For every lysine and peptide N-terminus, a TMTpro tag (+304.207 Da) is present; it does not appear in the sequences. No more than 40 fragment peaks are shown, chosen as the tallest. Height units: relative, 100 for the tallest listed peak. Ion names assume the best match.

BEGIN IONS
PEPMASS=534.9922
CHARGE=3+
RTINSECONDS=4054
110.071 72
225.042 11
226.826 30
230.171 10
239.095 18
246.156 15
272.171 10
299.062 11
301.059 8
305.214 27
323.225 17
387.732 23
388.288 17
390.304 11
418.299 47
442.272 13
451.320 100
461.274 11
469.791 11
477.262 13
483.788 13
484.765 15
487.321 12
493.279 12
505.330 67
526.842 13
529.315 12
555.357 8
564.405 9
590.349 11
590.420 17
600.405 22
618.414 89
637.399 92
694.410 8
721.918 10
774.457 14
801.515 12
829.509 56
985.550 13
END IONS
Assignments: 451.32 is y1 | 637.40 is y2 | 774.46 is y3 | 387.73 is y3 2+ | 985.55 is y5 | 493.28 is y5 2+ | 418.30 is b1 | 505.33 is b2 | 618.41 is b3 | 829.51 is b5 | 483.79 is b6 2+ | 484.77 is y5-NH3 2+ | 487.32 is b2-H2O | 600.41 is b3-H2O | 390.30 is a1 | 590.42 is a3 | 801.52 is a5 | 529.32 is p-NH3 3+ | 110.07 is immonium H | 305.21 is cleaved tag
Peptide candidates:
- LSLPNHWK (confidence 0.99)
Modifications: only the fixed ones
Monoisotopic mass: 1601.9539 Da
Mass error: +0.5 ppm
Bond coverage: 6 of 7
Protein: Transcriptional regulator (dctD, Q6MJ90)
Protein positions: 24-31
Species: Bdellovibrio bacteriovorus
Order not fixed by the main ion series: P4-N5

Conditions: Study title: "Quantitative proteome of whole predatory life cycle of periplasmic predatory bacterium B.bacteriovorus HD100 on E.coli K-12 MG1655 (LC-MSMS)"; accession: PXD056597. Taxon: Bdellovibrio bacteriovorus HD100. Recorded for this sample: strain: HD100 and K-12 MG1655; material: cell pellet; genotype: wild type; medium: Ca/HEPES buffer. Proteins were digested with trypsin. The mass spectrometer used for acquisition was Orbitrap Fusion Lumos.